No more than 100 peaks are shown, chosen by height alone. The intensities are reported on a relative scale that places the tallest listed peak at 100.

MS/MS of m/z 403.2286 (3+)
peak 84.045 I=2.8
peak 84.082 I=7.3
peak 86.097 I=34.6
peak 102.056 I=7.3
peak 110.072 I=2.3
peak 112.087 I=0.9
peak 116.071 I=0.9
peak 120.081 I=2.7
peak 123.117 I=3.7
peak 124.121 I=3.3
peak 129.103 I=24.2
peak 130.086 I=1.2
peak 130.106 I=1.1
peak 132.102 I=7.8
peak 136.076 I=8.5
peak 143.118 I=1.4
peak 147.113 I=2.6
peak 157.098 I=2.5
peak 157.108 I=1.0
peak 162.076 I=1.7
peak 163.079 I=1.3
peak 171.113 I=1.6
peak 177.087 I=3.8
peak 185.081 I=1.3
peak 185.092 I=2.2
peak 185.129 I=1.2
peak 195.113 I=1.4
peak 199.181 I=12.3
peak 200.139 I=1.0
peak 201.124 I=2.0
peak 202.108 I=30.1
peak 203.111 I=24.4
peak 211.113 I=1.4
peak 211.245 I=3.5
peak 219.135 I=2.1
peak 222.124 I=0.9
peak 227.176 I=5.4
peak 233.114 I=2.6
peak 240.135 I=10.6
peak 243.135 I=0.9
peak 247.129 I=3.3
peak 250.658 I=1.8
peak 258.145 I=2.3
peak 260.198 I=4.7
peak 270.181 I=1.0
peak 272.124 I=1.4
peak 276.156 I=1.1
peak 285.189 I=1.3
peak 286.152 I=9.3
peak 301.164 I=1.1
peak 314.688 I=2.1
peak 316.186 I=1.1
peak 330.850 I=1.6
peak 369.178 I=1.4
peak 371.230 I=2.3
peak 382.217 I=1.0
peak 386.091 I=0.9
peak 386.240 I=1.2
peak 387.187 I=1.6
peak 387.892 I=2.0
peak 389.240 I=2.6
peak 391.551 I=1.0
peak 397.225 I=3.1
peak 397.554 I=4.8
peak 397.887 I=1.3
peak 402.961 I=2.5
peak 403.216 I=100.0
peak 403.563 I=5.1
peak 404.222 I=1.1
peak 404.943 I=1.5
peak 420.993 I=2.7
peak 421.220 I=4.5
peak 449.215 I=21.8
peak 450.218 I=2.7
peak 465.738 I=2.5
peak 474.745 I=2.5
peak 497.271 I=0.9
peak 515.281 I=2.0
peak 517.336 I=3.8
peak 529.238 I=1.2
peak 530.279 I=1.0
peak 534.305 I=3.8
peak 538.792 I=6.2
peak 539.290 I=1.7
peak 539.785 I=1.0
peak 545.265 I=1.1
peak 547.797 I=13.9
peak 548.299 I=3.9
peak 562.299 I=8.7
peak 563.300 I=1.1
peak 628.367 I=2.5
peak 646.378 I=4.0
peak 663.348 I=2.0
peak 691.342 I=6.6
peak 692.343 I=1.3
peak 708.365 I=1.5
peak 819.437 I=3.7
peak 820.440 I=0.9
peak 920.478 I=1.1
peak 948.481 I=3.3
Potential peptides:
1) YRLEKEEKL: 0.80
2) EEKKIEYRL: 0.15
More than one sequence is compatible with the scan.
Neutral mass: 1206.664 Da
Peak labels for the first candidate: 84.045 (imm E-H2O), 84.082 (imm K-NH3), 86.097 (imm L/I), 102.056 (imm E), 112.087 (imm R-NH3), 132.102 (y1), 136.076 (imm Y), 260.198 (y2), 314.688 (y5-H2O 2+), 369.178 (internal EKE-H2O), 371.230 (y3-H2O), 387.187 (internal EKE), 389.240 (y3), 397.225 (prec-H2O 3+), 397.554 (prec-NH3 3+), 397.887 (prec-NH3 3+ 13C), 465.738 (b7-H2O 2+), 474.745 (b7 2+), 515.281 (internal KEEK), 530.279 (b8-NH3 2+), 534.305 (a4), 538.792 (b8 2+), 539.290 (b8 2+ 13C), 562.299 (b4), 563.300 (b4 13C), 628.367 (y5-H2O), 646.378 (y5), 819.437 (b6), 820.440 (b6 13C), 948.481 (b7)

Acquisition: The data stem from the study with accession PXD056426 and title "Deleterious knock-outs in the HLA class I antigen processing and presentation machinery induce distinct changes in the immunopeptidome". organism=Homo sapiens. Conditions of this sample: strain: HAP1; material: cultured cells; extract: HLA class I immunopeptides (W6/32 immunoprecipitation). The workflow contained no protease digestion step. Peptides were fragmented with HCD and the spectra were recorded on Q Exactive HF.